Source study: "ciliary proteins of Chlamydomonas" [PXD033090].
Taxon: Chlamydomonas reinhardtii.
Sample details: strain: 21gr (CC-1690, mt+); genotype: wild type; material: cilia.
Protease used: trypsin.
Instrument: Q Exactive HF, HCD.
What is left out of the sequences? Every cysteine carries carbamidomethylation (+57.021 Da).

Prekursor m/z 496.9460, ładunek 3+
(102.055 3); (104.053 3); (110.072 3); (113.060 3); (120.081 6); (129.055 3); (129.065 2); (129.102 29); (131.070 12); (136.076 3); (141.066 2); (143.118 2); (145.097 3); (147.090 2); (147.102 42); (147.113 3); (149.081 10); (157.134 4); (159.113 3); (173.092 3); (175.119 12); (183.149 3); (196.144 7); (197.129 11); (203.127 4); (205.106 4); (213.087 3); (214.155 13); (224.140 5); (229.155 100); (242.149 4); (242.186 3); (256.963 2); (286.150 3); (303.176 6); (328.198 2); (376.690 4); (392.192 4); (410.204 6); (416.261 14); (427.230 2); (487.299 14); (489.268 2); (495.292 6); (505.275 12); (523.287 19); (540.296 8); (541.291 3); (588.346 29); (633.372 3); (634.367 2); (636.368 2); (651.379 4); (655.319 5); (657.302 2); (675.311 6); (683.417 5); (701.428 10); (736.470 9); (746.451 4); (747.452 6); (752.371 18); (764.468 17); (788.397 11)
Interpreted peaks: 102.055 is imm. E; 104.053 is imm. M; 175.119 is y1; 286.150 is y2-NH3; 303.176 is y2; 328.198 is b3; 416.261 is y3; 487.299 is y4; 588.346 is y5; 657.302 is b6-H2O; 675.311 is b6; 683.417 is y6-H2O; 701.428 is y6; 788.397 is b7
Proposed peptide: KAQMESLLTALQR
Match probability: 0.99
Modified residues: none
Calculated monoisotopic mass: 1487.8130 Da
Bond coverage: 8 of 12
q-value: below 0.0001
Species: Chlamydomonas reinhardtii
Order not shown by the fragments: K1-Q3, M4-S6